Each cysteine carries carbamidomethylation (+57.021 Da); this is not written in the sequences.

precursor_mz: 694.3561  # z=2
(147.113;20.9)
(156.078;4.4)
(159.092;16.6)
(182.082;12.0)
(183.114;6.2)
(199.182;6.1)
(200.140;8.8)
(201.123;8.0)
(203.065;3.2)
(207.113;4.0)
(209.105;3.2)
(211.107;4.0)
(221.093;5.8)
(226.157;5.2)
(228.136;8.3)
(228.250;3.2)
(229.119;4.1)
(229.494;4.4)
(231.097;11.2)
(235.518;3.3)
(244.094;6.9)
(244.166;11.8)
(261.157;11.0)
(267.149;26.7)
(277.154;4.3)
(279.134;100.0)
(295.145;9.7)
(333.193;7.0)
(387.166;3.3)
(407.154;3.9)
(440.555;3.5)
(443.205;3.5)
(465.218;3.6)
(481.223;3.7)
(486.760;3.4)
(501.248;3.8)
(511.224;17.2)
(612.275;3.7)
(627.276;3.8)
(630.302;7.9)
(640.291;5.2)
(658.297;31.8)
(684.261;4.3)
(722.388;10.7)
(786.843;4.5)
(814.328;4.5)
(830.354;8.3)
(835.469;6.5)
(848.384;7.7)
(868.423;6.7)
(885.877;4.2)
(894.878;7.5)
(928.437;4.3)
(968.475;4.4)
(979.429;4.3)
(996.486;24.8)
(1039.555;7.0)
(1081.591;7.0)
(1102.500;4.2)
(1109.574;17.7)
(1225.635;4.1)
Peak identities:
182.082	y1
279.134	y2
443.205	internal-SAHF
511.224	b5
630.302	a6
640.291	b6-18
658.297	b6
868.423	b8
996.486	b9
1109.574	b10
Sequence: SQSAHFPLQLPY (98%)
Elemental formula: C65H94N16O18 | Precursor mass error: +3.2 ppm | Cleavages seen: 6 of 11 | Peptide ends: one end was not made by the enzyme | Order taken from the database: S1-H5, P7-L8

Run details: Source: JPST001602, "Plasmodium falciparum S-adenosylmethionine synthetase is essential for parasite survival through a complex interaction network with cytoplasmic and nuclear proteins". Recorded for this sample: organism: Plasmodium falciparum; strain: NF54; extract: streptavidin pull-down of biotinylated proteins; method: nanoLC-MS/MS Orbitrap Exploris 480 DDA positive mode. The protein sample was treated with trypsin for digestion. Fragmentation was carried out by HCD.